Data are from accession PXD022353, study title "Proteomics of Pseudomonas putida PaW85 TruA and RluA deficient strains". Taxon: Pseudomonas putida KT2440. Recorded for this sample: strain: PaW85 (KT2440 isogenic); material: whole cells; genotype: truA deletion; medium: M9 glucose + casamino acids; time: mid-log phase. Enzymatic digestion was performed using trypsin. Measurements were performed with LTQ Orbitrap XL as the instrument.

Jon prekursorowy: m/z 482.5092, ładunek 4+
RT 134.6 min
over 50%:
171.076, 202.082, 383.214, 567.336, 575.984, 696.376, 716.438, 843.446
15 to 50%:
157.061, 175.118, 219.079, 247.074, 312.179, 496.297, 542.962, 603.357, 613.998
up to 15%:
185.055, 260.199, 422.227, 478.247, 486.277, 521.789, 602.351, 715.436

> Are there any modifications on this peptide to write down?
Modifications to report: none.

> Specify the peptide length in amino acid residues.
Its length is 17 residues.

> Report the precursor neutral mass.
1926.008 Da [(m/z − 1.00728) × 4].

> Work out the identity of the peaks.
* 175.12 = y1
* 185.06 = b2-NH3
* 202.08 = b2
* 312.18 = y2
* 383.21 = y3
* 422.23 = y7^2+
* 478.25 = parent-NH3^4+
* 486.28 = y8^2+
* 496.30 = y4
* 521.79 = y9^2+
* 542.96 = y14^3+
* 567.34 = y5
* 575.98 = y15^3+
* 614.00 = y16^3+
* 696.38 = y6
* 843.45 = y7

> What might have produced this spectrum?
SNVDRAEIAKFEALAHR
Confidence in the match: 0.99
Alternatives: none